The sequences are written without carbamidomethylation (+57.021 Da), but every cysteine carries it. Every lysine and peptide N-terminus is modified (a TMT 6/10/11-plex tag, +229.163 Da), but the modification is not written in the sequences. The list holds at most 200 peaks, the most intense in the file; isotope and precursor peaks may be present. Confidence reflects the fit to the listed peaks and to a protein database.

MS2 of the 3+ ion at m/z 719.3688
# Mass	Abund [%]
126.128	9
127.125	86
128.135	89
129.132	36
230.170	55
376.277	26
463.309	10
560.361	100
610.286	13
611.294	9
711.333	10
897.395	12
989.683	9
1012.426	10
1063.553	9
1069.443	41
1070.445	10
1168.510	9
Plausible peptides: {"CGYTGEDGVEISVPSK": 0.99}
PTMs: only the fixed ones
Molecular formula: C87[13C]8H152N20[15N]2O32S
Monoisotopic mass: 2155.0873 Da
Error: -1.3 ppm
Cleavages seen: 9 of 15
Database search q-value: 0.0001
Protein: Aminomethyltransferase (amt, Q5XJA4)
Residues: 230-245
Observed mass: 2155.085 Da
Order not fixed by the main ion series: C1-Y3, G5-E6, E10-V13
What each peak is: 126.128 -> tag reporter; 127.125 -> tag reporter; 128.135 -> tag reporter; 129.132 -> tag reporter; 230.170 -> whole tag; 376.277 -> y1; 463.309 -> y2; 560.361 -> y3; 610.286 -> b3; 611.294 -> b3 M+1; 711.333 -> b4; 897.395 -> b6; 1012.426 -> b7; 1069.443 -> b8; 1070.445 -> b8 M+1; 1168.510 -> b9

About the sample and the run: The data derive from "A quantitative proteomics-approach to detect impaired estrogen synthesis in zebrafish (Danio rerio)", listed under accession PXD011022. The origin of the sample is Danio rerio. Sample details: material: liver; time: 21 days exposure. The digestion used trypsin. Which instrument? Q Exactive.